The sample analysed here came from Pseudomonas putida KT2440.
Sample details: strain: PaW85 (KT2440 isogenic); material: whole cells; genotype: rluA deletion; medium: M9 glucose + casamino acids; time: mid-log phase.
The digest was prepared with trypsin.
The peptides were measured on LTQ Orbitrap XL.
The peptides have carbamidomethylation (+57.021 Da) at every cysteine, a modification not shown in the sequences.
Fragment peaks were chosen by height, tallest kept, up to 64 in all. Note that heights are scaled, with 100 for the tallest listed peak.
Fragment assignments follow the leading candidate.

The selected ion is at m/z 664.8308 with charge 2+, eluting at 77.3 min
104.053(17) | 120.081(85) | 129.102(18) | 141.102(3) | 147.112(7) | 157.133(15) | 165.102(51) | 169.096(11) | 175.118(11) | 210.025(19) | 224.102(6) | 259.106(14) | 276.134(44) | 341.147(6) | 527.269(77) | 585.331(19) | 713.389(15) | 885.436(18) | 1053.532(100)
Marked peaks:
175.118: y1
585.331: y5
713.389: y6
885.436: y8
1053.532: y10
527.269: y10^2
276.134: b2
259.106: b2-NH3
141.102: int(PA-CO)
169.096: int(PA)
120.081: imm. F
Sequence: FQPAGDQPEAIR
P(correct): 0.90
Lower-ranked matches: n/a
Formula: C58H89N17O19; Matched intensity: 74%